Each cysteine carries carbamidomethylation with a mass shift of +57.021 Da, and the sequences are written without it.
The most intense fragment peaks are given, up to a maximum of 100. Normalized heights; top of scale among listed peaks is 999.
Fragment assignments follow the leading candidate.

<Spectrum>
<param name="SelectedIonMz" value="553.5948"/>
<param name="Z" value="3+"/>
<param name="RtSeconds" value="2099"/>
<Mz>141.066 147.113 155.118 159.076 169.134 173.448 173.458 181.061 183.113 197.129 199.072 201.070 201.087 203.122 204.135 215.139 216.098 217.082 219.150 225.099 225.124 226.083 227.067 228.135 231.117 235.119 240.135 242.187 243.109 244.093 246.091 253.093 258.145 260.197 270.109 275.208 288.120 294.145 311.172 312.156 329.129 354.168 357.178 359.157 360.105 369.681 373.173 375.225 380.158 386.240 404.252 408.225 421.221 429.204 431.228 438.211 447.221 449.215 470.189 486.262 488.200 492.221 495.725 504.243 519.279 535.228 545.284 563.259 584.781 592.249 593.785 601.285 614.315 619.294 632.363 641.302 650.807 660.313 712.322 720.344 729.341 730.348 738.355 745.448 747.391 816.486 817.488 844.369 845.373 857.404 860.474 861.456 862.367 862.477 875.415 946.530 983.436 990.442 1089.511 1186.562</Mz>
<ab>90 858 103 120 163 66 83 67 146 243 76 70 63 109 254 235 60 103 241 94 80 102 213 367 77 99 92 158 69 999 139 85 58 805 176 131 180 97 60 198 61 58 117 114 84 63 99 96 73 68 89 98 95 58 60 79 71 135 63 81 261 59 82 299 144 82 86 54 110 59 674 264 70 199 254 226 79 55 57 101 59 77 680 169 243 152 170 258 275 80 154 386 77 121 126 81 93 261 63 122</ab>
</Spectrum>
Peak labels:
147.11 y1
204.14 y2
228.14 b3
311.17 int. NPV
312.16 int. PVD
369.68 y8^2
373.17 y4-17
429.20 int. HPHG
438.21 y9^2
447.22 y5
449.22 int. PVDH
495.73 y10^2
504.24 y6
535.23 int. PHGGGE
584.78 y12-18^2
593.79 y12^2
641.30 y7
650.81 y13^2
720.34 y8-18
738.36 y8
857.40 y9-18
875.42 y9
990.44 y10
1089.51 y11
1186.56 y12
Shortlist:
1. GAVMNPVDHPHGGGEGK (0.99)
Formula: C69H107N23O23S; Precursor mass error: -0.3 ppm; Matched intensity: 33%; Protein: Large ribosomal subunit protein uL2 (rplB, Q8RIF8); Protein positions: 222-238; Neutral mass: 1657.763 Da; Order not fixed by the main ion series: G1-V3, G13-E15
Likely interfering peptide: DQIKEDDIK, 2+, precursor 552.28. Ions: b2 244.09, y2 260.20, b3 357.18, y3 375.23, b5 614.32, y5 619.29, b6 729.34, y6 747.39, b7 844.37, y7 860.47

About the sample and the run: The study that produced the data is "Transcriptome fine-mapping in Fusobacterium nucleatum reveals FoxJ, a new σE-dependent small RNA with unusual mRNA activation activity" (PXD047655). The origin of the sample is Fusobacterium nucleatum subsp. nucleatum ATCC 23726. The sample: strain: ATCC 23726; material: cells; genome: NZ_CP028109.1. Proteolytic enzyme: trypsin. Fragmentation by HCD; spectra measured on Orbitrap Fusion.